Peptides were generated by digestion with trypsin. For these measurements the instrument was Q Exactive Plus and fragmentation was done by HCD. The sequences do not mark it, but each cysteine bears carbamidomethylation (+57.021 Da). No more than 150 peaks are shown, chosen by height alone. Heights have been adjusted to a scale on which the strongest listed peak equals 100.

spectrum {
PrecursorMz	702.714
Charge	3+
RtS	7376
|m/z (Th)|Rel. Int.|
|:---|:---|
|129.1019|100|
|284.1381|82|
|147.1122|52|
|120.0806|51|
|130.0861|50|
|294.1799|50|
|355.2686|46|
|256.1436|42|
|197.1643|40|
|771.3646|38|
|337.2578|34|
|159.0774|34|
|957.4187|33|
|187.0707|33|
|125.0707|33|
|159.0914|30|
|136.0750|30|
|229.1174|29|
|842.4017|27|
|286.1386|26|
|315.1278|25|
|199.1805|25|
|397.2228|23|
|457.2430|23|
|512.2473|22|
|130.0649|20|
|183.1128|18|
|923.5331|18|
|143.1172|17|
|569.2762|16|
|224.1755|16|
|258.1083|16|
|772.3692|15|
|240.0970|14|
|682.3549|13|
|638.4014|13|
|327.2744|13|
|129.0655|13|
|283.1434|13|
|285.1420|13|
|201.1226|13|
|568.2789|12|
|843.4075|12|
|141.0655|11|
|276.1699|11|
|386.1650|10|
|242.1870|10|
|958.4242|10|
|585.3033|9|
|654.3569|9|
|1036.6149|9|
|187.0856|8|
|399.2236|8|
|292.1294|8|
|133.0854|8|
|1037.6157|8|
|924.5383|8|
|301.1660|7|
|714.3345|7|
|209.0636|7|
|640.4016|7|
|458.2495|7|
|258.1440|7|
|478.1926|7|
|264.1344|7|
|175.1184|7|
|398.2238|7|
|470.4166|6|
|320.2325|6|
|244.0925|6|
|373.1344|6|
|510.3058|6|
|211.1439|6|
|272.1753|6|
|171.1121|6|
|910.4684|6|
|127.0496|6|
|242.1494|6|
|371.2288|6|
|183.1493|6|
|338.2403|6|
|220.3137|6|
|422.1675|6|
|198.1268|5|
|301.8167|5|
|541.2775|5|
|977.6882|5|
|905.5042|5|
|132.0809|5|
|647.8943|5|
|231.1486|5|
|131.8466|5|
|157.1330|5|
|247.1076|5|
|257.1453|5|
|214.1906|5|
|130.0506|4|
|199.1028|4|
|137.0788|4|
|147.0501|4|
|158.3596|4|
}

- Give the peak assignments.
  147.11 (y1 +K), 294.18 (y2 +F), 457.24 (y3 +Y), 585.30 (y4 +Q), 771.36 (y6 +GE), 842.40 (y7 +A), 957.42 (y8 +D), 242.19 (b2 +KL), 355.27 (b3 +L), 638.40 (b5 +PW), 923.53 (b8 +IDG), 1036.61 (b9 +L), 129.10 (y1-H2O), 130.09 (y1-NH3), 276.17 (y2-H2O), 568.28 (y4-NH3), 224.18 (b2-H2O), 337.26 (b3-H2O), 338.24 (b3-NH3), 214.19 (a2), 327.27 (a3), 240.10 (int(AGE-H2O)), 244.09 (int(DAG)), 258.11 (int(AGE)), 286.14 (int(IDG)), 315.13 (int(GEQ)), 373.13 (int(DAGE)), 386.17 (int(AGEQ)), 397.22 (int(LPW)), 399.22 (int(IDGL)), 478.19 (int(GEQY)), 510.31 (int(LLPW)), 512.25 (int(PWID)), 682.35 (int(PWIDGL)), 120.08 (imm. F), 136.08 (imm. Y), 159.09 (imm. W), 137.08 (imm. Y+i), 398.22 (int(LPW)+i), 458.25 (y3+i), 772.37 (y6+i), 843.41 (y7+i), 924.54 (b8+i), 958.42 (y8+i), 1037.62 (b9+i)

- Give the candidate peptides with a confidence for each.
  KLLPWIDGLLDAGEQYFK [very strong]

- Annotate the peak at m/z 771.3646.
  The ion observed at m/z 771.3646 is y6. It represents the last 6 residues (GEQYFK), charge 1+.

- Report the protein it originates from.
  Fructose-bisphosphate aldolase (CRU78_16185, A0A6A7RWX5, Candidatus Accumulibacter), residues 112 to 129 (not unique: other genes encoding it, 1).

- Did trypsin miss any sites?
  The peptide has 1, after K1.

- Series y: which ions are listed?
  y1, y2, y3, y4, y6, y7 and y8.